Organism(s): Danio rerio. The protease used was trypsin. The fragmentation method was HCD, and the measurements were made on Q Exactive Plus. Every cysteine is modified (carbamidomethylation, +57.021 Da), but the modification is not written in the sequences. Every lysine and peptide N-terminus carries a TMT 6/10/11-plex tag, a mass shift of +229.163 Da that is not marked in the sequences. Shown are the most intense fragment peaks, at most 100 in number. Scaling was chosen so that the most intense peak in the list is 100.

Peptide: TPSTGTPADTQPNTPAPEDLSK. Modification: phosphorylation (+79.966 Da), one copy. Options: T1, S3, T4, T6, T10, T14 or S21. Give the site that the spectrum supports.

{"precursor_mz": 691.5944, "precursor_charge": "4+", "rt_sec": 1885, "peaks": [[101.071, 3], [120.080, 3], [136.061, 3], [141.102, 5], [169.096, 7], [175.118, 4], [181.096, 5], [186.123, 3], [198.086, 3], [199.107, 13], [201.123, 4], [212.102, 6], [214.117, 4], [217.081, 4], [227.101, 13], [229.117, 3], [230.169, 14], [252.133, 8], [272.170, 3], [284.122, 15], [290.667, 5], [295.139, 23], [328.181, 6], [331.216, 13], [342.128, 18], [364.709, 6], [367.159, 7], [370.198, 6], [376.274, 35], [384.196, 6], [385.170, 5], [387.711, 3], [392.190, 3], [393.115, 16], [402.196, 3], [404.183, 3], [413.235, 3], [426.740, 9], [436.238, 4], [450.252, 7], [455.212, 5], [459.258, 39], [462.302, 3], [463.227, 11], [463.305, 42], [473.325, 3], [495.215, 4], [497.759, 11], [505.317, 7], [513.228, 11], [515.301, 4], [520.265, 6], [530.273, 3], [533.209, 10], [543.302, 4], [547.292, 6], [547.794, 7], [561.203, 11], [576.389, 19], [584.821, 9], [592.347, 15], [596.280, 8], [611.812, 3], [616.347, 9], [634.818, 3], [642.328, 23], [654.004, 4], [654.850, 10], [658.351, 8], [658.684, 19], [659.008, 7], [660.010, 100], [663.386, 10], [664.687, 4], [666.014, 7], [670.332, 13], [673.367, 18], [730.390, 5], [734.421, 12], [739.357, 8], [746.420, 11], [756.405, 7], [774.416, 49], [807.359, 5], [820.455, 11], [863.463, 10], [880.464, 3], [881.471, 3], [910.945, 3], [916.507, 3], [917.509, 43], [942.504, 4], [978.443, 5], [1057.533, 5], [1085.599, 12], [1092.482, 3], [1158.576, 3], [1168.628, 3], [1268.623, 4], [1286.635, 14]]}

So it is T14: TPSTGTPADTQPNT[Phospho]PAPEDLSK. For y11++ at 739.357, b10+ at 1158.576 and b11+ at 1286.635, T14 gives a match and placement on T10 gives none. Looking at y6++ at 459.258, y2+ at 463.305 and y6+ at 917.509, the match is with T14, not with S21. Localization to T14 is in line with y11++ at 739.357, b6+ at 774.416 and b11+ at 1286.635; localization to T6 is not.

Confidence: 0.99
Ions assigned: 376.274 [y1+], 463.305 [y2+], 576.389 [y3+], 820.455 [y5+], 917.509 [y6+], 459.258 [y6++], 1085.599 [y8+], 543.302 [y8++], 739.357 [y11++], 331.216 [b1+], 515.301 [b3+], 616.347 [b4+], 673.367 [b5+], 774.416 [b6+], 942.504 [b8+], 1057.533 [b9+], 1158.576 [b10+], 1286.635 [b11+], 450.252 [y6-H2O++], 1168.628 [y9-H3PO4+], 584.821 [y9-H3PO4++], 756.405 [b6-H2O+], 1268.623 [b11-H2O+], 746.420 [a6+], 284.122 [internal PAD], 342.128 [internal PED], 385.170 [internal TPAD], 393.115 [internal PNT[Phospho]], 455.212 [internal PEDL], 513.228 [internal PADTQ], 561.203 [internal PNT[Phospho]PA], 101.071 [imm(Q)], 230.169 [tag ion]